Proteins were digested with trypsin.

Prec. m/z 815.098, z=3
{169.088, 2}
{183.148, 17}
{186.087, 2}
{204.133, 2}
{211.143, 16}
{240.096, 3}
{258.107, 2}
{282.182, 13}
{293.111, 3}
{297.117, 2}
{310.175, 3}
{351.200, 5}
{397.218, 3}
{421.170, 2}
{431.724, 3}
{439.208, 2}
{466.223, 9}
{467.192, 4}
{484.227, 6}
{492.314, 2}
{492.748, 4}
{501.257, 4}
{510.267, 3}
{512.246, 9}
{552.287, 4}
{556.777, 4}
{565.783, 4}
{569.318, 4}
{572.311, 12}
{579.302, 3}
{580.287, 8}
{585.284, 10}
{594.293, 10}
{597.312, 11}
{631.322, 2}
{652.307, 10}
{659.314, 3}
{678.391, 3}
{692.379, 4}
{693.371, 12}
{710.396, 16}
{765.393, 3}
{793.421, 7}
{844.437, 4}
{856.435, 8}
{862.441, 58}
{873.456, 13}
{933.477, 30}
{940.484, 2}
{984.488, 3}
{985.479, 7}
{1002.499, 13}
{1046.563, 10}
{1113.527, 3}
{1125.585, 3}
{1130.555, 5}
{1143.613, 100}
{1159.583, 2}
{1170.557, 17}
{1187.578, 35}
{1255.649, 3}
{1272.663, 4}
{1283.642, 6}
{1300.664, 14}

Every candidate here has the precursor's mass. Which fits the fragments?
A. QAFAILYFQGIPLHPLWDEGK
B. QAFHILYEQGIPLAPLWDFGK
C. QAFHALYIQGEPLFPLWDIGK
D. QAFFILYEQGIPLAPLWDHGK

B, peptide QAFHILYEQGIPLAPLWDFGK. How many b and y ions does each candidate match? 1 for A, 21 for B, 2 for C and 2 for D.

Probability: 0.99
Matched peaks: internal IP-CO at 183.148 | internal QG at 186.087 | y_2+ at 204.133 | internal IP at 211.143 | internal EQ-H2O at 240.096 | internal EQ at 258.107 | internal PLA at 282.182 | internal YE at 293.111 | y_3+ at 351.200 | internal YEQ at 421.170 | y_7++ at 431.724 | y_4+ at 466.223 | b_4+ at 484.227 | internal PLAPL at 492.314 | b_8-H2O++ at 492.748 | internal PLWD at 512.246 | b_9-H2O++ at 556.777 | b_9++ at 565.783 | a_5+ at 569.318 | y_10++ at 572.311 | b_5-H2O+ at 579.302 | b_5-NH3+ at 580.287 | b_10-H2O++ at 585.284 | b_10++ at 594.293 | b_5+ at 597.312 | y_5+ at 652.307 | internal PLWDF at 659.314 | internal PLAPLW at 678.391 | b_6-H2O+ at 692.379 | b_6-NH3+ at 693.371 | b_6+ at 710.396 | y_6+ at 765.393 | y_7-H2O+ at 844.437 | b_7-NH3+ at 856.435 | y_7+ at 862.441 | b_7+ at 873.456 | y_8+ at 933.477 | b_8-H2O+ at 984.488 | b_8-NH3+ at 985.479 | b_8+ at 1002.499 | y_9+ at 1046.563 | b_9-NH3+ at 1113.527 | b_9+ at 1130.555 | y_10+ at 1143.613 | a_10+ at 1159.583 | b_10-NH3+ at 1170.557 | b_10+ at 1187.578 | a_11+ at 1272.663 | b_11-NH3+ at 1283.642 | b_11+ at 1300.664